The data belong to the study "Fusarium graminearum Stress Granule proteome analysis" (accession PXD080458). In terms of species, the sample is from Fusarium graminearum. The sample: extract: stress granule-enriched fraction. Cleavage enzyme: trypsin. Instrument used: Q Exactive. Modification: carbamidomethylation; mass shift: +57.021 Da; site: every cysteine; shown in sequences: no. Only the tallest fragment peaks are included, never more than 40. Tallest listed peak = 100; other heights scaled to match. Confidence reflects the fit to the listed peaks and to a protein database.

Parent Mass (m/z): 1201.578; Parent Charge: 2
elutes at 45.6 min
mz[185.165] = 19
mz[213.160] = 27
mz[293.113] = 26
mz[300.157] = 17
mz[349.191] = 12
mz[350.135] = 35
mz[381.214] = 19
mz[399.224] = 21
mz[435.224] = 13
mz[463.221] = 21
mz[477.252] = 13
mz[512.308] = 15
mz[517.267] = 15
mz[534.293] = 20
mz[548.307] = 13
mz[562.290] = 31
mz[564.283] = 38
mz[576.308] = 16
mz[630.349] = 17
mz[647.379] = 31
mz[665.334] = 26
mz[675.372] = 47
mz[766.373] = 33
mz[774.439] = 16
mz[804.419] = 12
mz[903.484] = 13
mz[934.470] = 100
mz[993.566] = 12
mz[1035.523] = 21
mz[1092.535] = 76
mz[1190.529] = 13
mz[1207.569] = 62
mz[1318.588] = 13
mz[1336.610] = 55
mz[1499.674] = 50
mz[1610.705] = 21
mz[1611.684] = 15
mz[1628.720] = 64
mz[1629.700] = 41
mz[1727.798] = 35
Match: VLYEGLVEYEDGTPATTSQMAK
ID confidence: firm
Molecular formula: C105H164N24O38S
Share of listed intensity explained: 85%
Backbone bonds with an ion: 15 of 21
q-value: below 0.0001
Protein: quinol--cytochrome-c reductase (FUG_LOCUS145488, A0A4E9DXK9)
Protein positions: 277-298
Organism: Gibberella zeae
Residues the ladder does not order: V1-L2, Y3-G5, P14-A15, M20-K22
Interpreted peaks:
mz,ion
349.191,y_3
477.252,y_4
564.283,y_5
665.334,y_6
766.373,y_7
934.470,y_9
1035.523,y_10
1092.535,y_11
1207.569,y_12
1336.610,y_13
1499.674,y_14
1628.720,y_15
1727.798,y_16
213.160,b_2
562.290,b_5
675.372,b_6
774.439,b_7
903.484,b_8
1190.529,y_12-NH3
1318.588,y_13-H2O
1610.705,y_15-H2O
1611.684,y_15-NH3
185.165,a_2
534.293,a_5
647.379,a_6
293.113,YE internal
300.157,EGL internal
350.135,YEG internal
399.224,EGLV internal
463.221,LYEG internal